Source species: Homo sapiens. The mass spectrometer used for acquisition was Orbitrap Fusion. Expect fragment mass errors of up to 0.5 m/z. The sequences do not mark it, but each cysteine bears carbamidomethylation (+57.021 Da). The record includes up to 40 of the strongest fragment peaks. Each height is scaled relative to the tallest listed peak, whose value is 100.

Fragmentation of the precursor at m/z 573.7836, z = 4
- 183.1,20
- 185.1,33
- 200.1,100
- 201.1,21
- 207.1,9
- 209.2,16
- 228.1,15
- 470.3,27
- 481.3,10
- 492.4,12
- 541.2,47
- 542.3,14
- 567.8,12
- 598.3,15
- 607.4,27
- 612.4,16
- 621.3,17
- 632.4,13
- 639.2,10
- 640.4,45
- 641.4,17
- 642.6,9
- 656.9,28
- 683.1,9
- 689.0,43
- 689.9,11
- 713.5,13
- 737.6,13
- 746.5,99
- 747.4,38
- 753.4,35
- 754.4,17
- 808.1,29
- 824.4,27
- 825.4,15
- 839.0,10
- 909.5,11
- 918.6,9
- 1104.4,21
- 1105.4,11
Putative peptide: NIDDGTSDR(+10.01)PYSHALVAGIDR(+10.01) (0.99)
Formula: C83[13C]12H150N22[15N]8O35 | Calculated monoisotopic mass: 2291.1045 Da | Precursor mass error: +0.3 ppm | Backbone bonds with an ion: 11 of 20 | Precursor neutral mass: 2291.105 Da | Order not shown by the fragments: N1-I2, G5-T6, S7-S12, I19-D20
Fragment matches: 185.1 (y1); 200.1 (a2); 207.1 (y3²⁺); 228.1 (b2); 470.3 (y4); 481.3 (y9²⁺); 541.2 (y5); 542.3 (y5 isotope); 598.3 (b6-H2O); 612.4 (y17³⁺); 640.4 (y6); 641.4 (y6 isotope); 689.0 (y19³⁺); 753.4 (y7); 754.4 (y7 isotope); 824.4 (y8); 825.4 (y8 isotope); 839.0 (y15²⁺)